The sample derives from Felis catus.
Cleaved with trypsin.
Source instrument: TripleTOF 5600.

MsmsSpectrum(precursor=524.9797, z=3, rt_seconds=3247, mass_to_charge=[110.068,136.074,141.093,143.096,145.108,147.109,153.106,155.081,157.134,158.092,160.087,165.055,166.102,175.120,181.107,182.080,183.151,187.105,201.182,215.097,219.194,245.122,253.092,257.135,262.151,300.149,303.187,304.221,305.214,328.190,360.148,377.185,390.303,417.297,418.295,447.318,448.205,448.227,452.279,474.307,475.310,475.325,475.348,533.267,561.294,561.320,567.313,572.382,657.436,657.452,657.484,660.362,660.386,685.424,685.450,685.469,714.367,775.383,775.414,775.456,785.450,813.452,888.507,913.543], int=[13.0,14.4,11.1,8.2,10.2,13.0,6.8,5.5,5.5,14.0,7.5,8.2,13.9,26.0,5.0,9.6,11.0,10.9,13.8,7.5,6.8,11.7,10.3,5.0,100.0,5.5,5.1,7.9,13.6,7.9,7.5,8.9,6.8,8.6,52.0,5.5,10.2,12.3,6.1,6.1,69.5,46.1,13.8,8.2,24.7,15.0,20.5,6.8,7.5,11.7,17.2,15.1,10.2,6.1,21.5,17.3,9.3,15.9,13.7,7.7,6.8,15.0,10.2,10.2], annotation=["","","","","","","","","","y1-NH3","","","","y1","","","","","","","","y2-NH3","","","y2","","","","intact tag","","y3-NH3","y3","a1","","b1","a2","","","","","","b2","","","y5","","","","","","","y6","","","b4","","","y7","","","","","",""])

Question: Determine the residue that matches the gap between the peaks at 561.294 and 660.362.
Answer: The gap is 99.068, which matches valine (V), residue mass 99.068.

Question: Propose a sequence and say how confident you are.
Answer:
1. [iTRAQ8plex]-LGPLLDVLADSR (confidence 99%)

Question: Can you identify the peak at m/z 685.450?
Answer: At m/z 685.450 the ion is b4, which denotes the first 4 residues (LGPL), charge 1+.

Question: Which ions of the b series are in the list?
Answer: b1, b2 and b4.